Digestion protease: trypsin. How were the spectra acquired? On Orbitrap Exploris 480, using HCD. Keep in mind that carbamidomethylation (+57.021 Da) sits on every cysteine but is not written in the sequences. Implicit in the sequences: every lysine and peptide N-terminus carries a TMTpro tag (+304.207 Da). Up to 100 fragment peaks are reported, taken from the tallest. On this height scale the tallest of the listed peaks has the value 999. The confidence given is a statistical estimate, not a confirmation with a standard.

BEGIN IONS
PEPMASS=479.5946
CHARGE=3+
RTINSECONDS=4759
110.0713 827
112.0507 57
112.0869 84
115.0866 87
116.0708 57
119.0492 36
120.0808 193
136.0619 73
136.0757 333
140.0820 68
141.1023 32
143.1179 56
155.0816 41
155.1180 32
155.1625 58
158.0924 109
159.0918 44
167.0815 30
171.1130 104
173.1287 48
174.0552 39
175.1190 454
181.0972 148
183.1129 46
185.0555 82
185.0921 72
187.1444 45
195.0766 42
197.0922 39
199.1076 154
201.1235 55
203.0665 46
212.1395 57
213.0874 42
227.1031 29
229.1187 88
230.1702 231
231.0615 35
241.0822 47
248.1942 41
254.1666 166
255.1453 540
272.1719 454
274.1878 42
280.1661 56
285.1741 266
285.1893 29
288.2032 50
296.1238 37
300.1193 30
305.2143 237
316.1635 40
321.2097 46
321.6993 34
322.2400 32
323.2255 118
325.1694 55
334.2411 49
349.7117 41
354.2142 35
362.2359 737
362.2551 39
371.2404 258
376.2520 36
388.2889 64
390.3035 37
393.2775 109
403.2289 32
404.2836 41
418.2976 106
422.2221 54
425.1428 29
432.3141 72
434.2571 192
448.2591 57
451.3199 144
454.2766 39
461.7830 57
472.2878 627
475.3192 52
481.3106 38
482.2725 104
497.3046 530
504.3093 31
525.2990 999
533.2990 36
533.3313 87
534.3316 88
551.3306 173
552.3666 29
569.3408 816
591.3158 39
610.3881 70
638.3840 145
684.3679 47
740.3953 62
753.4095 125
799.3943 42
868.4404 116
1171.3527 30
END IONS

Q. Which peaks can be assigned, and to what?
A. y1+ +R = 175.12, y2+ +P = 272.17, y3+ +V = 371.24, y4+ +T = 472.29, y5+ +P = 569.34, y5++ = 285.17, y6+ +D = 684.37, y7+ +D = 799.39, b1+ +G = 362.24, b2+ +Y = 525.30, b3+ +L = 638.38, b4+ +D = 753.41, b5+ +D = 868.44, y1-NH3+ = 158.09, y2-NH3+ = 255.15, y3-NH3+ = 354.21, y4-H2O+ = 454.28, y5-H2O+ = 551.33, a1+ = 334.24, a2+ = 497.30, a3+ = 610.39, internal PT-CO = 171.11, internal TV-CO = 173.13, internal PT-H2O = 181.10, internal TV-H2O = 183.11, internal DP-CO = 185.09, internal PT = 199.11, internal TV = 201.12, internal DD-CO = 203.07, internal DP = 213.09, internal LD = 229.12, internal DD = 231.06, Imm-R-NH3 = 112.09, Imm-Y = 136.08, intact tag = 305.21

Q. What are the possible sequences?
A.
1) GYLDDPTVPR (very strong, 99%)

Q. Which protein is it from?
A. Glucose-6-phosphate 1-dehydrogenase (G6PD, P11413), residues 321 to 330.

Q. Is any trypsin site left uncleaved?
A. Zero missed sites.

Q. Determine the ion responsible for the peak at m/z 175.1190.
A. m/z 175.1190 is y1+: the last residue (R), charge 1+.